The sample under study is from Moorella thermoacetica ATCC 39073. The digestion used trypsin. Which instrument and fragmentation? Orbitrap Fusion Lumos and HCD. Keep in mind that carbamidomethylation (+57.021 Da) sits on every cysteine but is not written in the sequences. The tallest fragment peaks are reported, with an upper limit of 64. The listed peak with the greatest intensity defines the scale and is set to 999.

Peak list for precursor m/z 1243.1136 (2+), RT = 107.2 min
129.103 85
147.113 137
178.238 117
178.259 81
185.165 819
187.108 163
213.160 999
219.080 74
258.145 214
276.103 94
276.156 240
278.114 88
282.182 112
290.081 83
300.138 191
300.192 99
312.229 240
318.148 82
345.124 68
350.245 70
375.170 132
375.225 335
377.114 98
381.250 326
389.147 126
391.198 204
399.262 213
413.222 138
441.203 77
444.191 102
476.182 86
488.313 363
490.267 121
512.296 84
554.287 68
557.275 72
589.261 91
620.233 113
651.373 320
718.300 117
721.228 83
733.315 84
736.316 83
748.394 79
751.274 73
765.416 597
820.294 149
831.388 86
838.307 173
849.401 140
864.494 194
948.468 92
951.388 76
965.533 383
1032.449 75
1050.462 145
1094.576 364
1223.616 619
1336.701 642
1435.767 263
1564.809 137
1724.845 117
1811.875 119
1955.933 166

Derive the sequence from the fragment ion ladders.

Taking the precursor at m/z 1243.1136 with its charge of 2+, we get a neutral mass of 2484.213 Da.

y ions in order from the C-terminus, measured from water plus a proton (19.018):
y1 147.113: +128.095 = K
y2 276.156: +129.043 = E
y3 375.225: +99.069 = V
y4 488.313: +113.088 = L/I
y5 651.373: +163.060 = Y
y6 765.416: +114.043 = N
y8 965.533: +200.117 = a gap consistent with L/I + S, or T + V
y9 1094.576: +129.043 = E
y10 1223.616: +129.040 = E
y11 1336.701: +113.085 = L/I
y12 1435.767: +99.066 = V
y13 1564.809: +129.042 = E
y14 1724.845: +160.036 = C(+57.02)
y15 1811.875: +87.030 = S
y17 1955.933: +144.058 = a gap consistent with G + S
End of the y ladder to MH+: 529.29 = an open gap

b ions in order from the N-terminus, measured from a proton (1.007):
b2 213.160: +212.153 = a gap consistent with L/I + V
b3 312.229: +99.069 = V
b4 399.262: +87.033 = S
b(n) 1050.462: +651.200 = an open gap

The complement of y 1955.933 lies 131.03 from b 399.262: M

Combined: <212.153>VSM<144.058>SCEVLEE<200.117>NYLVEK. These steps give only the mass of each gap. L = Leu or Ile.

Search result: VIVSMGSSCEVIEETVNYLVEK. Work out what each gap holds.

VI weighs 212.152, for the gap of 212.153.
GS weighs 144.053, for the gap of 144.058.
TV weighs 200.116, for the gap of 200.117.
Total: 2484.213 Da calculated, 2484.213 Da from the precursor.

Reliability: confident, 99%
Labelled peaks:
147.113 → y1
276.156 → y2
375.225 → y3
488.313 → y4
651.373 → y5
765.416 → y6
965.533 → y8
1094.576 → y9
1223.616 → y10
1336.701 → y11
1435.767 → y12
1564.809 → y13
1724.845 → y14
1811.875 → y15
1955.933 → y17
213.160 → b2
312.229 → b3
399.262 → b4
1050.462 → b10
129.103 → y1-H2O
258.145 → y2-H2O
748.394 → y6-NH3
381.250 → b4-H2O
512.296 → b5-H2O
1032.449 → b10-H2O
185.165 → a2
187.108 → int(VS)
219.080 → int(SM)
276.103 → int(SMG)
278.114 → int(NY)
282.182 → int(IVS-H2O)
290.081 → int(CE)
300.138 → int(VSM-H2O)
300.192 → int(IVS)
318.148 → int(VSM)
375.170 → int(VSMG)
377.114 → int(SCE)
389.147 → int(CEV)
391.198 → int(NYL)
476.182 → int(SCEV)
490.267 → int(VNYL)